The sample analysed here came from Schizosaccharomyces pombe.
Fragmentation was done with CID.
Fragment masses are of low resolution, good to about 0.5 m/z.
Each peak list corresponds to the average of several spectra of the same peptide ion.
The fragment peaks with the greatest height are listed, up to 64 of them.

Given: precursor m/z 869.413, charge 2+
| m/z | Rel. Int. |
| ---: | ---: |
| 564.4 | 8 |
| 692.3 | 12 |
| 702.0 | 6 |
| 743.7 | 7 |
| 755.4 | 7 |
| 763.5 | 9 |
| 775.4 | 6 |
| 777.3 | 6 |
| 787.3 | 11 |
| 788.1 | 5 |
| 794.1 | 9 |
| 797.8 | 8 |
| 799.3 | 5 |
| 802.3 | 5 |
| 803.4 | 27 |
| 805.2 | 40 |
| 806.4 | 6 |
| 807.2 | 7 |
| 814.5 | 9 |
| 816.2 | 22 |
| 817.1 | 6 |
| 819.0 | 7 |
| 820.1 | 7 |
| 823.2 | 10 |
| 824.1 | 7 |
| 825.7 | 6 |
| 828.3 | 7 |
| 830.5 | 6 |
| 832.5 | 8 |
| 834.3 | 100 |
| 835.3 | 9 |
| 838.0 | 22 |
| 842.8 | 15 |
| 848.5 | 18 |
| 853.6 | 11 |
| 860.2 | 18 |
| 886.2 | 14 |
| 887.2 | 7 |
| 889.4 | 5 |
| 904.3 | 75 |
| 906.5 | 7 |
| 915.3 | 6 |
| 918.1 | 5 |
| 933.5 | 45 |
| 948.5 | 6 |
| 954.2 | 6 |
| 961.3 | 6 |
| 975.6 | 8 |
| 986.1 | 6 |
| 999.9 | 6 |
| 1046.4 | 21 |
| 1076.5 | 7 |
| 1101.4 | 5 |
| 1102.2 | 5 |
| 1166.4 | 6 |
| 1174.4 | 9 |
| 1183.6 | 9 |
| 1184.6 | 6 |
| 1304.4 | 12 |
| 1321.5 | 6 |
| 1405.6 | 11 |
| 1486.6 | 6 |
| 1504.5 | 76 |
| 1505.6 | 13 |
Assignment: AETDFQIVGDDLTVTN, probability 99%
From protein: Enolase 1-1 (eno101, P40370)
Protein's organism: Schizosaccharomyces pombe
Peak identities:
b6 692.3
b7-H2O 787.3
b7 805.2
y8-H2O 816.2
y8-H2O iso1 817.1
y8 834.3
y8 iso1 835.3
precursor-H2O^2 860.2
b8-H2O 886.2
b8 904.3
y9-H2O 915.3
y9 933.5
b9 961.3
y10 1046.4
b10 1076.5
y11 or b11-NH3 1174.4
b12 1304.4
y12 1321.5
b13 1405.6
b14-H2O 1486.6
b14 1504.5
b14 iso1 1505.6